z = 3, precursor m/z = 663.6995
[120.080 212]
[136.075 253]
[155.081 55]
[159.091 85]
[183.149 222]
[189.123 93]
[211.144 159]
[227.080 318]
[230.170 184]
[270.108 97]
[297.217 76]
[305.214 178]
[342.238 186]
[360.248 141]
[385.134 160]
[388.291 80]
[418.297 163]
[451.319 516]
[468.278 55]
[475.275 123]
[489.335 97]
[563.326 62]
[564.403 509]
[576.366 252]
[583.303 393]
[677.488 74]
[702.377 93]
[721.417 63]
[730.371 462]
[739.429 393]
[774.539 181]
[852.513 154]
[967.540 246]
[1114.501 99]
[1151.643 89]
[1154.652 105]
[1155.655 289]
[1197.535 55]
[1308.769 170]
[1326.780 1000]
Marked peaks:
ion	m/z
y1 +K[TMTpro]	451.319
y2 +I	564.403
y3 +I	677.488
y4 +P	774.539
b1 +[TMTpro]-Y	468.278
b2 +D	583.303
b3 +F	730.371
b7	1114.501
b8-H2O	1197.535
a3	702.377
PGD internal	270.108
PGDD internal	385.134
imm(F)	120.080
imm(Y)	136.075
intact tag	305.214
Best match: [TMTpro]-YDFPGDDTPIIK[TMTpro] (high)
Precursor error: +0.7 ppm
Intensity explained: 41%
Bond coverage: 8 of 11

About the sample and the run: Protease: trypsin. The mass spectrometer was Orbitrap Exploris 480. Note that fragments of known charge are reported as if singly charged.